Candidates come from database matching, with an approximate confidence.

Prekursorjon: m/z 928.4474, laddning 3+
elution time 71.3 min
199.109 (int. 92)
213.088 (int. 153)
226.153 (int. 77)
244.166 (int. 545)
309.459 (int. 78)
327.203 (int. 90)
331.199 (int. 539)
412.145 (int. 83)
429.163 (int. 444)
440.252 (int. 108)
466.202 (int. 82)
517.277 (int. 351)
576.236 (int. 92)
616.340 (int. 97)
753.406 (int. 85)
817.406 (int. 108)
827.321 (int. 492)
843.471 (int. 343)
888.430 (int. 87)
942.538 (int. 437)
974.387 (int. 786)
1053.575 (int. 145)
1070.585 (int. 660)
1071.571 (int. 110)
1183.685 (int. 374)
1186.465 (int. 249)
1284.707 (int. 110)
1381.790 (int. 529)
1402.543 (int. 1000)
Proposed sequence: GC[Carbamidomethyl]HNRSDFPDTDPTLQVNLVWSPK
Chance of being right: 0.99
PTMs: carbamidomethylation on C2
Precursor error: +2.5 ppm
Explained intensity: 90%
Backbone bonds with an ion: 12 of 23
Observed mass: 2782.320 Da
Residues whose order the peaks leave open: G1-D7, P9-D10, T11-D12, P13-T14, N18-L19, P23-K24
Fragment matches:
244.166: y2
331.199: y3
517.277: y4
616.340: y5
843.471: y7
942.538: y8
1070.585: y9
1183.685: y10
1381.790: y12
827.321: b7
974.387: b8
1186.465: b10
1402.543: b12
226.153: y2-H2O
1053.575: y9-NH3
199.109: int(PT)
213.088: int(PD)
327.203: int(VNL)
429.163: int(PDTD)
440.252: int(PTLQ)

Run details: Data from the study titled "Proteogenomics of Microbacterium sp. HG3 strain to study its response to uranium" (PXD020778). The sample comes from Microbacterium sp. The sample: strain: HG3. Peptides were produced with trypsin as the protease. Measurements were performed with Q Exactive HF as the instrument.